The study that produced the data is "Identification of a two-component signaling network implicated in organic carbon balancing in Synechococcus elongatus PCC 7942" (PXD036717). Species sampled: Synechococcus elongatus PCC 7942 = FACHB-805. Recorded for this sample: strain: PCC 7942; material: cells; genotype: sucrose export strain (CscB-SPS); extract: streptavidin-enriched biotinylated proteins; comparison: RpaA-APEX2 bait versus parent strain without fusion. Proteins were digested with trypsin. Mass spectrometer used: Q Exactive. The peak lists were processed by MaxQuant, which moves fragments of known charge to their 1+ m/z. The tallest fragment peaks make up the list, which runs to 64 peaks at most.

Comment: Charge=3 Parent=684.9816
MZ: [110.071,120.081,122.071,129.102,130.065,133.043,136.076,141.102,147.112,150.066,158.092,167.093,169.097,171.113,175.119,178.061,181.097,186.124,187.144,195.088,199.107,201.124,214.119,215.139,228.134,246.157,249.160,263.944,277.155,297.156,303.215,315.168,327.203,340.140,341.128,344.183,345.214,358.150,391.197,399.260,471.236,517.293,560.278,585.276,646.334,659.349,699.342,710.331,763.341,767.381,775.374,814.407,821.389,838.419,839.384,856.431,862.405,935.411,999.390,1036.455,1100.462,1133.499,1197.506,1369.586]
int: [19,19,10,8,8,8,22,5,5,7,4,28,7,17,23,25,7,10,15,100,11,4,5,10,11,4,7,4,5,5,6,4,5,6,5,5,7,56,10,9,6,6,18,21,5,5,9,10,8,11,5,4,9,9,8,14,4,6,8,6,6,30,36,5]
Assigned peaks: y1 +R = 175.12, y2 +K = 303.22, y5 +EM[+15.9949]M = 710.33, y6 +E = 839.38, y7 +C[+57.0215] = 999.39, y8 +T = 1100.46, y9 +P = 1197.51, y11 +TA = 1369.59, b2 +GH = 195.09, b3 +Y = 358.15, b4 +L = 471.24, b5 +N = 585.28, b8 +VTA = 856.43, y1-NH3 = 158.09, y4-CH4SO = 517.29, y5-CH4SO = 646.33, y6-CH4SO = 775.37, y7-CH4SO = 935.41, y8-CH4SO = 1036.46, b3-H2O = 340.14, b7-H2O = 767.38, b8-H2O = 838.42, a2 = 167.09, int(AP-CO) = 141.10, int(AP) = 169.10, int(PT-CO) = 171.11, int(PT-H2O) = 181.10, int(NV-CO) = 186.12, int(PT) = 199.11, int(VT) = 201.12, int(NV) = 214.12, int(LN) = 228.13, int(YL-CO) = 249.16, int(YL) = 277.16, int(NVT-H2O) = 297.16, int(NVT) = 315.17, int(LNV) = 327.20, int(YLN) = 391.20, immonium H = 110.07, immonium C(cam) = 133.04, immonium Y = 136.08
Putative IDs:
  GHYLNVTAPTC[+57.0215]EEM[+15.9949]MKR	0.55
  GHYLNVTAPTC[+57.0215]EEMM[+15.9949]KR	0.45
The site of the modification is ambiguous.
Protein: Ribulose bisphosphate carboxylase large chain (cbbL, Q31NB3) | Protein positions: 234-250 | Protein's organism: Synechococcus elongatus | Measured neutral mass: 2051.923 Da